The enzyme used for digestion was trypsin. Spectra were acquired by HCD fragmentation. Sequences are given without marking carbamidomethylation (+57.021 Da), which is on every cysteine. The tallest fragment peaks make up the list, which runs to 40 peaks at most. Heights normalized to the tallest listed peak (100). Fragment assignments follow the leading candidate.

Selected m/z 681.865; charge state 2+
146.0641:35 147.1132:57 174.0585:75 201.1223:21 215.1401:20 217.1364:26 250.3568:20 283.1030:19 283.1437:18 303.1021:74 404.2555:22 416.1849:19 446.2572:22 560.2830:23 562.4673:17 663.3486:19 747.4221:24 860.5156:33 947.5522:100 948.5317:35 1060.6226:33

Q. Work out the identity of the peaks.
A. 146.06 a1, 147.11 y1, 174.06 b1, 201.12 int LS, 215.14 int TL, 303.10 b2, 404.26 y3, 416.18 b3, 747.42 y6, 860.52 y7, 947.55 y8, 1060.62 y9

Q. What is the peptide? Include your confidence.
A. [Acetyl]-MELSIETLKEK - 99%

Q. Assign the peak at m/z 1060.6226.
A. m/z 1060.6226 represents y9, namely the last 9 residues (LSIETLKEK), charge 1+.